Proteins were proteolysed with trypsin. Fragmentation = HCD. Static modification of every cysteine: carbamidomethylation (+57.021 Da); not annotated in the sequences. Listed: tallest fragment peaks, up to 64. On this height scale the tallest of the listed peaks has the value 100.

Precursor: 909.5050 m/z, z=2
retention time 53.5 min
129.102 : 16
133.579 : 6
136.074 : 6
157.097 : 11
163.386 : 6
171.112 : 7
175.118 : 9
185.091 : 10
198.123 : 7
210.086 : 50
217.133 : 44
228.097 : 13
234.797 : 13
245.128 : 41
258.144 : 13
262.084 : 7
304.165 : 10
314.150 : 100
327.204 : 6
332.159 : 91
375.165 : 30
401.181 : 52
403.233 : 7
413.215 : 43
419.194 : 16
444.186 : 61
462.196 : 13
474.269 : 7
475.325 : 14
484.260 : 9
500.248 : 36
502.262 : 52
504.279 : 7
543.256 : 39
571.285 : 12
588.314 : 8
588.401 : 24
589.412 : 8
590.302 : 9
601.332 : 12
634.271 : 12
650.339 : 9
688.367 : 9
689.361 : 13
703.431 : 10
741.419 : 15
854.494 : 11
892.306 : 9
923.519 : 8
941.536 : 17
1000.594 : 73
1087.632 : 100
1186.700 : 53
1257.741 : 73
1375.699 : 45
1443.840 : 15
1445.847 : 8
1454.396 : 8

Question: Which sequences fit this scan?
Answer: (carb)-SPFSVAVSPSLDLSKIK
Estimated probability: 99%

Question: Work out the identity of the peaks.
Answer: y1-H2O 129.102; int(SP-CO) 157.097; int(VA) 171.112; int(SP) 185.091; b2-H2O 210.086; int(PF-CO) 217.133; b2 228.097; int(PF) 245.128; int(SVA) 258.144; int(PFS-H2O) 314.150; int(PFS) 332.159; b3 375.165; b4-H2O 444.186; b4 462.196; y4 475.325; int(PFSVA) 502.262; b5-H2O 543.256; y5 588.401; int(PFSVAV) 601.332; y6 703.431; y9 1000.594; y10 1087.632; y11 1186.700; y12 1257.741; y14 1443.840

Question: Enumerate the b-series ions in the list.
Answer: b2, b3 and b4.

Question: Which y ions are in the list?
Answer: y4, y5, y6, y9, y10, y11, y12 and y14.

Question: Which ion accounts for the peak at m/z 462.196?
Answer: The peak at m/z 462.196 is assigned to b4, which represents the first 4 residues (SPFS), charge 1+.